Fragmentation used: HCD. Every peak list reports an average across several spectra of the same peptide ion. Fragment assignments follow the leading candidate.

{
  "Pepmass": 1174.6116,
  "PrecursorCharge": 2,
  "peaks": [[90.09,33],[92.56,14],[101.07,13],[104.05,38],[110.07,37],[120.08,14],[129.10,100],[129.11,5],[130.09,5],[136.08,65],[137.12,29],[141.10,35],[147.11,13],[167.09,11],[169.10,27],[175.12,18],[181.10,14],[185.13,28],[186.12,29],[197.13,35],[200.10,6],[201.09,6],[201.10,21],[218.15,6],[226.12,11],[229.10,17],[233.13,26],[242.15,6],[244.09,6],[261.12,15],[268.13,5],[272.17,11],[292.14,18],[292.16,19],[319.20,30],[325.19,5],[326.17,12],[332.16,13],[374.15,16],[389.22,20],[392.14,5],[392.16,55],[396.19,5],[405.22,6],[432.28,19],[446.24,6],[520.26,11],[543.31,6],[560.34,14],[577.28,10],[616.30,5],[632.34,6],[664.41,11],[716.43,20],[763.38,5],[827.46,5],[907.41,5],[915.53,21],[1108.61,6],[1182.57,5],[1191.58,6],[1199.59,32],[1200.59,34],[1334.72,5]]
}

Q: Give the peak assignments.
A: 147.11: y1 +K, 218.15: y2 +A, 319.20: y3 +T, 432.28: y4 +L, 560.34: y5 +Q, 716.43: y7 +GV, 915.53: y9 +AQ, 229.10: b2 +MP, 392.16: b3 +Y, 520.26: b4 +K, 577.28: b5 +G, 763.38: b7 +SV, 129.10: y1-H2O, 130.09: y1-NH3, 543.31: y5-NH3, 827.46: y8-NH3, 374.15: b3-H2O, 201.10: a2, 389.22: int(PYK), 446.24: int(PYKG), 632.34: int(PYKGSV), 101.07: Q immonium, 104.05: M immonium, 136.08: Y immonium

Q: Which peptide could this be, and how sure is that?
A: MPYKGSVENGAYK[+8.0142]AQGVQLTAK
Estimated probability: 99%

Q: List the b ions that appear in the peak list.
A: b2, b3, b4, b5 and b7.

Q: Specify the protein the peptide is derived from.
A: Outer membrane protein A (ompA, P0A910), residues 82 to 103.

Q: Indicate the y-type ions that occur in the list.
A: y1, y2, y3, y4, y5, y7 and y9.

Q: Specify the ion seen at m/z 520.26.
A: The annotation at m/z 520.26 is b4, which stands for the first 4 residues (MPYK), charge 1+.